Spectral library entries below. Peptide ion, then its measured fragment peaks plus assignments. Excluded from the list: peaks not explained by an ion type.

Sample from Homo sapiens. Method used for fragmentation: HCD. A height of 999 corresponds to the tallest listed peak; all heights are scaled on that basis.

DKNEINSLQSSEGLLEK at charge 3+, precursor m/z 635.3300
129.1033	257	y1-H2O
130.0873	52	y1-NH3
147.1139	193	y1
201.1246	58	SL internal
217.0828	146	SE internal
226.1201	57	b2-H2O
228.1361	57	IN internal
242.1511	84	LQ internal
243.1353	55	EI internal
244.0944	94	NE internal
258.1456	159	y2-H2O
276.1570	144	y2
357.6743	51	b6²⁺
358.1768	180	b3
389.2408	161	y3
392.1874	202	b7-H2O²⁺
401.1939	221	b7²⁺
486.7571	170	y9-H2O²⁺
487.2148	64	b4
559.3517	424	y5
583.2787	55	b5-NH3
600.3063	74	b5
688.3940	222	y6
697.3310	69	b6-NH3
714.3438	79	b6
775.4258	432	y7
783.3771	262	b7-H2O
784.3549	348	b7-NH3
801.3795	340	b7
862.4549	999	y8
914.4645	70	b8
972.4963	163	y9-H2O
973.4924	520	y9-NH3
990.5154	569	y9
Probability: 99%

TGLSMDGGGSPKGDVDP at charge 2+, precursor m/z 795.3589
116.0701	999	y1
131.0801	31	a2
159.0754	241	b2
191.0837	103	SM-CO internal
201.1221	101	LS internal
213.0854	108	y2-H2O
215.1012	29	DV internal
219.0787	75	SM internal
226.1534	236	PK internal
231.0959	460	y2
258.1421	61	GLS internal
272.1582	306	b3
331.1983	33	a4
334.1052	88	SMD internal
341.1805	226	b4-H2O
359.1907	224	b4
447.1881	27	LSMD internal
462.2380	33	a5
472.2212	89	b5-H2O
490.2313	34	b5
497.2705	158	PKGDV internal
587.2477	69	b6-H2O
605.2582	87	b6
612.2961	362	y6-H2O
727.3584	248	y7
728.8224	87	b16-H2O²⁺
737.8266	77	b16²⁺
814.3900	85	y8
845.3441	27	b10-H2O
863.3515	73	b10
928.4334	66	y10
1100.4799	314	y12
1231.5256	141	y13
1260.5411	114	b14
1318.5479	156	y14
1359.6189	98	b15
1474.6367	235	b16
Probability: 99%

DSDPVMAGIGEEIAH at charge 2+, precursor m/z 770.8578
110.0724	102	imm H
156.0779	301	y1
169.1347	456	PV-CO internal
185.0575	97	b2-H2O
197.1301	492	PV internal
209.1048	80	y2-H2O
227.1161	181	y2
312.1588	154	DPV internal
328.1729	142	PVM internal
415.1499	510	b4
469.2453	93	y4
514.2230	151	b5
612.3123	511	y12²⁺
645.2575	330	b6
655.3118	594	y6
716.2960	504	b7
825.4162	999	y8
896.4559	767	y9
1027.4979	844	y10
1223.6237	118	y12
Probability: 99%